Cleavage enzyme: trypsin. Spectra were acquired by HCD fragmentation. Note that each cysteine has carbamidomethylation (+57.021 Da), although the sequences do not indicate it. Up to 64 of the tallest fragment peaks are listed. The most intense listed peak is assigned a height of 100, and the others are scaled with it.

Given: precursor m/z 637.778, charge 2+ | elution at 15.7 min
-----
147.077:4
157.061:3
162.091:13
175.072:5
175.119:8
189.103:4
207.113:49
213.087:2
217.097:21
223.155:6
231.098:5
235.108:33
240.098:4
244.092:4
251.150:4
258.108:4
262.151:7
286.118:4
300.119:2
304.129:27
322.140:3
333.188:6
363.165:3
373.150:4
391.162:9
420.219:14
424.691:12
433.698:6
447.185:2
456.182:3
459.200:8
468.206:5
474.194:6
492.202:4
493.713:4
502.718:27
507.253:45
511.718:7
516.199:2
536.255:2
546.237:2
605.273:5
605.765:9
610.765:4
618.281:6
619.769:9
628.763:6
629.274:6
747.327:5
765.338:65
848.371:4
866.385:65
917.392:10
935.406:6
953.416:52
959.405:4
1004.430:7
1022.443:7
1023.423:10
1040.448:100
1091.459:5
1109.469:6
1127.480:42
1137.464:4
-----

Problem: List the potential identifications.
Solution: FSSSTEQ[Deamidated]SSASR - 99%

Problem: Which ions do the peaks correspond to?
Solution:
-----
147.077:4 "internal SS-CO"
157.061:3 "internal SS-H2O"
162.091:13 "unknown"
175.072:5 "internal SS"
175.119:8 "y1+"
189.103:4 "unknown"
207.113:49 "a2+"
213.087:2 "internal TE-H2O"
217.097:21 "b2-H2O+"
223.155:6 "unknown"
231.098:5 "internal TE"
235.108:33 "b2+"
240.098:4 "unknown"
244.092:4 "unknown"
251.150:4 "unknown"
258.108:4 "unknown"
262.151:7 "y2+"
286.118:4 "unknown"
300.119:2 "unknown"
304.129:27 "b3-H2O+"
322.140:3 "b3+"
333.188:6 "y3+"
363.165:3 "unknown"
373.150:4 "unknown"
391.162:9 "b4-H2O+"
420.219:14 "y4+"
424.691:12 "y8-H2O++"
433.698:6 "y8++"
447.185:2 "unknown"
456.182:3 "unknown"
459.200:8 "unknown"
468.206:5 "y9-H2O++"
474.194:6 "unknown"
492.202:4 "unknown"
493.713:4 "unknown"
502.718:27 "unknown"
507.253:45 "y5+"
511.718:7 "y10-H2O++"
516.199:2 "unknown"
536.255:2 "unknown"
546.237:2 "unknown"
605.273:5 "unknown"
605.765:9 "unknown"
610.765:4 "unknown"
618.281:6 "y6-H2O+"
619.769:9 "unknown"
628.763:6 "unknown"
629.274:6 "unknown"
747.327:5 "y7-H2O+"
765.338:65 "y7+"
848.371:4 "y8-H2O+"
866.385:65 "y8+"
917.392:10 "unknown"
935.406:6 "y9-H2O+"
953.416:52 "y9+"
959.405:4 "unknown"
1004.430:7 "unknown"
1022.443:7 "y10-H2O+"
1023.423:10 "y10-NH3+"
1040.448:100 "y10+"
1091.459:5 "unknown"
1109.469:6 "y11-H2O+"
1127.480:42 "y11+"
1137.464:4 "unknown"
-----

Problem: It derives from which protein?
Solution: Segment polarity protein dishevelled homolog DVL-3 (DVL3, Q92997), residues 201 to 212; the same sequence is also encoded elsewhere (other genes: 1).

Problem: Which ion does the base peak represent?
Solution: m/z 1040.448 corresponds to y10+, i.e. the last 10 residues (SSTEQSSASR), charge 1+.

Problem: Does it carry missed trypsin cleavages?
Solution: There are none.